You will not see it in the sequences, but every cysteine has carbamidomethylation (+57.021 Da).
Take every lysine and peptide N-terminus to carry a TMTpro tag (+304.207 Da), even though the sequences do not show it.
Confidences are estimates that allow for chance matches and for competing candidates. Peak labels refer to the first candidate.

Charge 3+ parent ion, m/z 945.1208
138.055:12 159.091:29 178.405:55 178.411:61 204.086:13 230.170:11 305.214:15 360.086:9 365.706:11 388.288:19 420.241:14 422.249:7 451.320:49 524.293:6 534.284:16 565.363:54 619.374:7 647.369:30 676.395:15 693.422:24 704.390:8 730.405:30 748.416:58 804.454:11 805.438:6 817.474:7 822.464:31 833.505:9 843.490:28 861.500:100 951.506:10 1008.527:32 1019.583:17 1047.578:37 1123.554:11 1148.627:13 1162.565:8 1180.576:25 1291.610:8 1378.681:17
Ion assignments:
y1	451.32
y2	565.36
y3	693.42
y4	822.46
y5	951.51
y6	1008.53
y7	1123.55
y8	1180.58
b1	420.24
b2	534.28
b3	647.37
b4	748.42
b5	861.50
b6	1047.58
b7	1148.63
b9	1378.68
y3-NH3	676.40
y4-H2O	804.45
y4-NH3	805.44
y8-H2O	1162.57
y9-NH3	1291.61
b4-H2O	730.41
b5-H2O	843.49
a3	619.37
a5	833.51
a6	1019.58
Imm-W	159.09
cleaved tag	305.21
Best hit: DNLTLWTS(fo)DM(ox)QGDGEEQNK (high, 85%)
Modifications: formylation on S8 and oxidation on M10
Formula: C106[13C]14H187N27[15N]4O45S
Calculated monoisotopic mass: 2832.3369 Da
Precursor error: +1.3 ppm
Share of listed intensity explained: 76%
Bond coverage: 16 of 18
From protein: 14-3-3 protein epsilon (YWHAE, P62258)
Residues: 226-244
Neutral mass: 2832.341 Da

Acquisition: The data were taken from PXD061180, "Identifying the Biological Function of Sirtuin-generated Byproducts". The sample comes from Homo sapiens. Experimental condition: strain: HCT116; material: cell lysate; extract: soluble fraction after 48-58 °C heat gradient; multiplexed treatments: water control, O-acetyl-ADP-ribose, ADP-ribose, nicotinamide, NAD, AMP (1 mM each). Digestion was done with trypsin. Fragmentation by HCD; spectra measured on Orbitrap Fusion Lumos.